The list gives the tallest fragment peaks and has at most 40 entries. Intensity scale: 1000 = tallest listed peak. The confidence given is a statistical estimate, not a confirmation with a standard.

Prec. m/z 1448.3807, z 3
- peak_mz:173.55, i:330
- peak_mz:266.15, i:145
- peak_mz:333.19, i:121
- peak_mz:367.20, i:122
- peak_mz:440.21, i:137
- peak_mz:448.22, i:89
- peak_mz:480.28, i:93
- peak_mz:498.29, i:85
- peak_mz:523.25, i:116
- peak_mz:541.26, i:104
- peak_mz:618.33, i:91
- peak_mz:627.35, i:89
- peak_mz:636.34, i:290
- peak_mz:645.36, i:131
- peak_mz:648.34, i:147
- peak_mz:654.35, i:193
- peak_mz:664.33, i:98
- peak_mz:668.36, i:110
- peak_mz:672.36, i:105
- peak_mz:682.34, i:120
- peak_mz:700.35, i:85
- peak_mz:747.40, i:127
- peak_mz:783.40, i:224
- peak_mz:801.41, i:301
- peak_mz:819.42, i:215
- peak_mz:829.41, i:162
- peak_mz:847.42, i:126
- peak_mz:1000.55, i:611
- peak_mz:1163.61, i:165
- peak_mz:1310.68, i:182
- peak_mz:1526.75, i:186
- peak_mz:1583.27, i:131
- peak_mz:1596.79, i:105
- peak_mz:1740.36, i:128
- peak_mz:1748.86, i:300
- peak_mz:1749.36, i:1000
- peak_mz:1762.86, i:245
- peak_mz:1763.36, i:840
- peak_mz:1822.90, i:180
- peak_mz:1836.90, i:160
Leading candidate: SSPSVTLFPPS[+27.9949]SEELETNKATLVC[+57.0215]TITDFYPGVVTVDWK [0.10]; alternatively SSPSVTLFPPSS[+27.9949]EELETNKATLVC[+57.0215]TITDFYPGVVTVDWK [0.10]; alternatively SSPSVTLFPPSSEELET[+27.9949]NKATLVC[+57.0215]TITDFYPGVVTVDWK [0.05]; alternatively SSPSVTLFPPSSEELETNKAT[+27.9949]LVC[+57.0215]TITDFYPGVVTVDWK [0.05]
The peaks do not settle the modification site.
Neutral mass: 4342.120 Da
Ion assignments (first sequence): {"y2": 333.19, "b5-18": 440.21, "y3": 448.22, "int(PSVTL)": 498.29, "b6-18": 541.26, "int(PSVTLF)": 645.36, "y5": 648.34, "b7-18": 654.35, "b7": 672.36, "y6": 747.40, "b8-18": 801.41, "b8": 819.42, "y9": 1000.55, "y10": 1163.61, "y11": 1310.68, "y13": 1526.75, "y31^2+": 1762.86, "y31^2+ isotope": 1763.36}

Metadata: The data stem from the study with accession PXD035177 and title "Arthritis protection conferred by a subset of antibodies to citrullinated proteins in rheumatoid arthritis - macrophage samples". Organism(s): Mus musculus. The sample was digested using trypsin. The measurements used Orbitrap Fusion Lumos as the mass spectrometer and HCD for fragmentation.